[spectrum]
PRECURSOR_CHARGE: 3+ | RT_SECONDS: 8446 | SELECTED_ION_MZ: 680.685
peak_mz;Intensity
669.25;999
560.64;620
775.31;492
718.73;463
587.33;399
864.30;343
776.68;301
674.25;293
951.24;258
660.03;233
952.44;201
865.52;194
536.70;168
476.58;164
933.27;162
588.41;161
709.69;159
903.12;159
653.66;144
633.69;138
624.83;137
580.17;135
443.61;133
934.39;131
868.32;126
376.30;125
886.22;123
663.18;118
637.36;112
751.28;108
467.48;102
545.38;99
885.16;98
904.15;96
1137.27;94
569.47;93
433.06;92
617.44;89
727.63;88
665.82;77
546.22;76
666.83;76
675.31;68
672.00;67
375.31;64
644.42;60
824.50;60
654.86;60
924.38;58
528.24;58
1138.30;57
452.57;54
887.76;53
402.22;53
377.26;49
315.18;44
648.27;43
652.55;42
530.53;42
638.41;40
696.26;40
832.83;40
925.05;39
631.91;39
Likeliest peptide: [TMT6plex]-M[Oxidation]FIGGLSWQTSPDSLR (99%)
PTMs: a TMT 6/10/11-plex tag on the N-terminus and oxidation on M1; Molecular formula: C88[13C]4H143N22[15N]O27S; Theoretical neutral mass: 2039.0349 Da; Intensity explained: 31%; Bonds covered: 9 of 15; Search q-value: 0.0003; Protein: RNA-binding protein Musashi homolog 2 (MSI2, Q96DH6)
Interpreted peaks:
375.31  y3+
587.33  y5+
674.25  y6+
775.31  y7+
545.38  y9++
637.36  b3+
751.28  b5+
864.30  b6+
951.24  b7+
569.47  b8++
633.69  b9++
727.63  b11++
924.38  b15-H2O++
933.27  b15++ or b7-H2O+
588.41  y5+ iso1
638.41  b3+ iso1
675.31  y6+ iso1

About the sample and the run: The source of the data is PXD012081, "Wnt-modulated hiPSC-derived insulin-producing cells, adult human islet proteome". This one is from Homo sapiens. Proteolysis was carried out with trypsin. These are CID spectra acquired on Orbitrap Fusion. Fragment masses are of low resolution, good to about 0.5 m/z.